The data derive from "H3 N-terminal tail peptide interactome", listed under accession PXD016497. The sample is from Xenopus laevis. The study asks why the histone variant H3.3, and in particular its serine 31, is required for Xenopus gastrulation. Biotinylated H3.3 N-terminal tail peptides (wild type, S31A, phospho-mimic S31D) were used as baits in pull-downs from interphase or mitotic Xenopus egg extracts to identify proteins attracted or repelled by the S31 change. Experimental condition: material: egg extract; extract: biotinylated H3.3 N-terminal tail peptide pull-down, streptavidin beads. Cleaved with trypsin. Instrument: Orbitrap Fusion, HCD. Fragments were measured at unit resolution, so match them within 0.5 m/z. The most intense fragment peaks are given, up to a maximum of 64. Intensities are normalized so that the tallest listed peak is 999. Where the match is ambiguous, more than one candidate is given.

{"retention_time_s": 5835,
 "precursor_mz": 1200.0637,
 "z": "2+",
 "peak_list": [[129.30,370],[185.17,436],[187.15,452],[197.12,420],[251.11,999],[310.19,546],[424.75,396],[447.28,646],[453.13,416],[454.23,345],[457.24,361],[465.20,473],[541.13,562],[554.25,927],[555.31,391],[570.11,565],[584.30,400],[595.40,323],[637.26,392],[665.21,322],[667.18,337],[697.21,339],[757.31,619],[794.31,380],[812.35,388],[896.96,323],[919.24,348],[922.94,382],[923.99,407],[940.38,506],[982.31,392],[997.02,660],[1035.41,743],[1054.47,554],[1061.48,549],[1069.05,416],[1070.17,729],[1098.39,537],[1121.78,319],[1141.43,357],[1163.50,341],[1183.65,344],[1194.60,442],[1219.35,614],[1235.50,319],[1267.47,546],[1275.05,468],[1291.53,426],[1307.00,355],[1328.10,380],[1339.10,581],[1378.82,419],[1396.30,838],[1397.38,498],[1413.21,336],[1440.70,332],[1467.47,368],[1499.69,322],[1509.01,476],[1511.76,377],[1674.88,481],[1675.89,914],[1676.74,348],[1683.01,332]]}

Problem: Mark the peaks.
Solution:
* 310.19 = y2
* 457.24 = y3
* 554.25 = y4
* 812.35 = y6
* 940.38 = y7
* 1267.47 = y10
* 1511.76 = y12
* 1674.88 = y13
* 541.13 = b4
* 251.11 = a2
* 555.31 = y4 iso1

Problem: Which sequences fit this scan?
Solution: MFFDALYDEDVIKEEPFYK
Assignment confidence: very high, 99%

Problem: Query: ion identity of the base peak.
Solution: The signal at m/z 251.11 is annotated a2: the first 2 residues (MF), charge 1+, minus CO.

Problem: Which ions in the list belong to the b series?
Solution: b4.

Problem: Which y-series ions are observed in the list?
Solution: y2, y3, y4, y6, y7, y10, y12 and y13.